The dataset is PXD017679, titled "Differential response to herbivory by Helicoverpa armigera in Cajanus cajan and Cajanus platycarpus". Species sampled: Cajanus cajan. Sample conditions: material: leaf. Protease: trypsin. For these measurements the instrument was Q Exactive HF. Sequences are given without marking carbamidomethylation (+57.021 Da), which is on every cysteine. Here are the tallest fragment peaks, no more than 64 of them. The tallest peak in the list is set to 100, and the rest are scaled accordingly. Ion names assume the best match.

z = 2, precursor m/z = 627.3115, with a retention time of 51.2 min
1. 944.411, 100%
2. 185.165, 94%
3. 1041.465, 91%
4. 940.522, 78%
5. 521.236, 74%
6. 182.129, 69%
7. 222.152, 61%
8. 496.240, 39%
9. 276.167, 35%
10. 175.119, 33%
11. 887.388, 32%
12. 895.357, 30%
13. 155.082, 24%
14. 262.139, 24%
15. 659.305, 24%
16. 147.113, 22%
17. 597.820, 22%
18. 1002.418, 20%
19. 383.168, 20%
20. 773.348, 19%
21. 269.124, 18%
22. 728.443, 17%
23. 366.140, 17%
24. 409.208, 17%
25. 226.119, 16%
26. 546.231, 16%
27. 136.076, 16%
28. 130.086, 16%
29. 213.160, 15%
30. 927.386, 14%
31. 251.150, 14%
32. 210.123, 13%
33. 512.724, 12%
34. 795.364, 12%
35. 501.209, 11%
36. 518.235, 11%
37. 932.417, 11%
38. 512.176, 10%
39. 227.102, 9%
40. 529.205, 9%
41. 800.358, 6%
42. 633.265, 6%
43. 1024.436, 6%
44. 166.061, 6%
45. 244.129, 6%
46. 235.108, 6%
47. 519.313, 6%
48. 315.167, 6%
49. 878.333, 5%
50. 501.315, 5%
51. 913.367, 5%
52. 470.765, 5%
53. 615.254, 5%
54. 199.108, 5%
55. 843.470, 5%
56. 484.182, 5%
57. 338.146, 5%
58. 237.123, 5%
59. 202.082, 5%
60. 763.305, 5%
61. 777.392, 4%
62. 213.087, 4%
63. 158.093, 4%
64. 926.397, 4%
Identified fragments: 147.113 is y1, 262.139 is y2, 409.208 is y3, 496.240 is y4, 659.305 is y5, 773.348 is y6, 887.388 is y7, 944.411 is y8, 1041.465 is y9, 521.236 is y9(2+), 213.160 is b2, 130.086 is y1-NH3, 244.129 is y2-H2O, 926.397 is y8-H2O, 927.386 is y8-NH3, 1024.436 is y9-NH3, 512.724 is y9-NH3(2+), 185.165 is a2, 155.082 is int. PG, 235.108 is int. SF, 269.124 is int. PGN, 383.168 is int. PGNN, 546.231 is int. PGNNY, 633.265 is int. PGNNYS, 136.076 is imm Y
Best candidate: VIPGNNYSFDK, confident, 99%
Modified residues: none | Chemical formula: C57H84N14O18 | Calculated monoisotopic mass: 1252.6088 Da | Share of listed intensity explained: 55% | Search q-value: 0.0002 | Species: Cajanus cajan | Order not shown by the fragments: V1-I2